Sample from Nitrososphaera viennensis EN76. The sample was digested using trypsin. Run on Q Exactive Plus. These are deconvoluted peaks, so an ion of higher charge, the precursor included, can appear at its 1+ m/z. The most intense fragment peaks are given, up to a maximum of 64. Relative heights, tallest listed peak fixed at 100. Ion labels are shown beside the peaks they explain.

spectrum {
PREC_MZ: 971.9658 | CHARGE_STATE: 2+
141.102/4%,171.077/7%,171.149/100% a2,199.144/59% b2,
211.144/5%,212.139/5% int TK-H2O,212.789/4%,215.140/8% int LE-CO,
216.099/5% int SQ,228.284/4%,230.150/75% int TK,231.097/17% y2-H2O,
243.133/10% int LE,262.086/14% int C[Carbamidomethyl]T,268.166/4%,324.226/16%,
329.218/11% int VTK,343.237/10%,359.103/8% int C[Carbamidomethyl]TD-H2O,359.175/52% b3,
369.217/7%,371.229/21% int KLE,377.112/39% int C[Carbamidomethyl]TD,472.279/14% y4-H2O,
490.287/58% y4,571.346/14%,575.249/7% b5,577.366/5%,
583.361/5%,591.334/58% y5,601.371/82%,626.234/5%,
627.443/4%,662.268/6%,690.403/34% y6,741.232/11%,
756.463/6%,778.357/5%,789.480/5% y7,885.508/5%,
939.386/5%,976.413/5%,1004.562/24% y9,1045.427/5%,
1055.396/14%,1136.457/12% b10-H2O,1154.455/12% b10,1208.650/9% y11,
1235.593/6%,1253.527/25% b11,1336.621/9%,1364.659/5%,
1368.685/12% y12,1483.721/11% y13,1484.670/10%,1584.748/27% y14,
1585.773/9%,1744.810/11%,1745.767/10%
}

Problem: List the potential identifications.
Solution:
1) VVC[Carbamidomethyl]TDC[Carbamidomethyl]GFSQVVTKLET - confident, 99%